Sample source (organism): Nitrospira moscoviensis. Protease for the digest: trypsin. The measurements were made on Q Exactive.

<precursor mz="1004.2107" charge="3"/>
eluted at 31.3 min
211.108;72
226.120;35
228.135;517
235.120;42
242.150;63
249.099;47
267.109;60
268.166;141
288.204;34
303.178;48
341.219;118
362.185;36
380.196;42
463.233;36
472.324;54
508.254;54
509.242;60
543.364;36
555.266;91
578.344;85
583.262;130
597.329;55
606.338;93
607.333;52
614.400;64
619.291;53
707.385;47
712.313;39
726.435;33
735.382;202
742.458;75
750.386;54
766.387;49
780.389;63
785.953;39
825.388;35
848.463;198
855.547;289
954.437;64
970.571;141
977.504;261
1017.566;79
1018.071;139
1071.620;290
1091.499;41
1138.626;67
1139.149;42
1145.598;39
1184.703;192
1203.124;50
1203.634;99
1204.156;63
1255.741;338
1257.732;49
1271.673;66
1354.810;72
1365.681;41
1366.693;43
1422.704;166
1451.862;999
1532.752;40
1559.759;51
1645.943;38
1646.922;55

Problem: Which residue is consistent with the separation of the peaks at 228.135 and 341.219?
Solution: Between the peaks lies a gap of 113.084, matching leucine or isoleucine (L/I), for which the residue mass is 113.084.

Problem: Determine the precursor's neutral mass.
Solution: From (m/z − 1.00728) × 3 we get 3009.610 Da.

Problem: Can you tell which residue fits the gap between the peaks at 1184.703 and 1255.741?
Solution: A residue mass of 71.037, that of alanine (A), matches the observed gap of 71.038.

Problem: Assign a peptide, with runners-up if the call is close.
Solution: VQLQHEIEPAGYGHPVALTDLQAAAILR
How sure: 99%
Could also be: nothing close

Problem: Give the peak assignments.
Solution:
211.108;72 b2-NH3
226.120;35 int PAG
228.135;517 b2
235.120;42 int HP
242.150;63 int QL
249.099;47 int HE-H2O
267.109;60 int HE
268.166;141 int PVA
288.204;34 y2
303.178;48 ?
341.219;118 b3
362.185;36 int HEI-H2O
380.196;42 int HEI
463.233;36 ?
472.324;54 y4
508.254;54 int LQHE
509.242;60 ?
543.364;36 y5
555.266;91 ?
578.344;85 a5
583.262;130 int PAGYGH
597.329;55 int PVALTD
606.338;93 b5
607.333;52 ?
614.400;64 y6
619.291;53 ?
707.385;47 a6
712.313;39 ?
726.435;33 y14++
735.382;202 b6
742.458;75 y7
750.386;54 ?
766.387;49 ?
780.389;63 b14++
785.953;39 y15-H2O++
825.388;35 ?
848.463;198 b7
855.547;289 y8
954.437;64 ?
970.571;141 y9
977.504;261 b8
1017.566;79 y20++
1018.071;139 y20++ M+1
1071.620;290 y10
1091.499;41 ?
1138.626;67 y22++
1139.149;42 ?
1145.598;39 b10
1184.703;192 y11
1203.124;50 ?
1203.634;99 ?
1204.156;63 ?
1255.741;338 y12
1257.732;49 ?
1271.673;66 y24++
1354.810;72 y13
1365.681;41 b12
1366.693;43 b12 M+1
1422.704;166 b13
1451.862;999 y14
1532.752;40 ?
1559.759;51 b14
1645.943;38 y16
1646.922;55 ?